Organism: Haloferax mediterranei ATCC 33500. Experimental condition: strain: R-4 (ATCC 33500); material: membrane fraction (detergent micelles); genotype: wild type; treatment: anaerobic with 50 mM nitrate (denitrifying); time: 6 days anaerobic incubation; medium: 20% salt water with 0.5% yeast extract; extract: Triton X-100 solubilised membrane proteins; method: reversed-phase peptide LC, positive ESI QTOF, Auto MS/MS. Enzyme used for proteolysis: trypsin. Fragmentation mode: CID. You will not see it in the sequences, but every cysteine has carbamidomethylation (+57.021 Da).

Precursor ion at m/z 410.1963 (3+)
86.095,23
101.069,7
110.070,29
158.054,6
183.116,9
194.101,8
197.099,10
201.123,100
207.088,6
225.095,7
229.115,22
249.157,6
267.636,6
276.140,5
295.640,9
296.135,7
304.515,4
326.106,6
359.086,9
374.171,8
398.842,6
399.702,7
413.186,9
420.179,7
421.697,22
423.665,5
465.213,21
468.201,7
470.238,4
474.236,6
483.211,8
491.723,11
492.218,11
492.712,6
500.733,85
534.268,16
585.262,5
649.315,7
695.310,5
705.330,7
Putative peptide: DIASHGNPFDR (0.99)
Modifications: none | Monoisotopic mass: 1227.5632 Da | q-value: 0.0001 | Protein match: Uncharacterized protein (HFX_1054, I3R3G0) | Location: 128-138 | Order not shown by the fragments: D1-I2, G6-N7, P8-R11
Labelled peaks: 534.268 (y4), 267.636 (y4^2+), 705.330 (y6), 421.697 (y7^2+), 465.213 (y8^2+), 500.733 (y9^2+), 229.115 (b2), 695.310 (b7), 413.186 (y7-17^2+), 491.723 (y9-18^2+), 492.218 (y9-17^2+), 201.123 (a2), 296.135 (int ASH), 86.095 (imm. L/I), 110.070 (imm. H)